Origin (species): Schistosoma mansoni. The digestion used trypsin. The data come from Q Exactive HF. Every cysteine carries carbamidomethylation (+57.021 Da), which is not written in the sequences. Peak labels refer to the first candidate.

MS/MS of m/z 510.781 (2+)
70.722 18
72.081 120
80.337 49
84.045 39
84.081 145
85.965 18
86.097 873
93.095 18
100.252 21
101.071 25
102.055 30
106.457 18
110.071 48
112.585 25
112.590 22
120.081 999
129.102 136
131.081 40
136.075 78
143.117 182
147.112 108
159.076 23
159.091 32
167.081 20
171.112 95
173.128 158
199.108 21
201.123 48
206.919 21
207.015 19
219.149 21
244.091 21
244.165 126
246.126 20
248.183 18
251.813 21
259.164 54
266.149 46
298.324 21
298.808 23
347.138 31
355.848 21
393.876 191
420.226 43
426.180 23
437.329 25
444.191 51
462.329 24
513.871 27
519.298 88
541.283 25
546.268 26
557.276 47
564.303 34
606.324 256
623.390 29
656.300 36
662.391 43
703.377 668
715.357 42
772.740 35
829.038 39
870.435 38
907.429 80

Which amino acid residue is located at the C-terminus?
Residue: lysine (K).

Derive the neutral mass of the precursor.
The m/z less the proton mass (1.00728), all multiplied by 2, is 1019.547 Da.

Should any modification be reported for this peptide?
No, none to report.

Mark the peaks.
147.112 y1+ +K, 420.226 y3+ +CL, 519.298 y4+ +V, 606.324 y5+ +S, 703.377 y6+ +P, 171.112 b2+ +GL, 129.102 y1-H2O+, 143.117 a2+, 347.138 internal SVC, 444.191 internal PSVC, 557.276 internal PSVCL, 72.081 imm(V), 84.081 imm(K-NH3), 86.097 imm(L/I), 120.081 imm(F)

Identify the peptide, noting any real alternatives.
GLFPSVCLK - 99%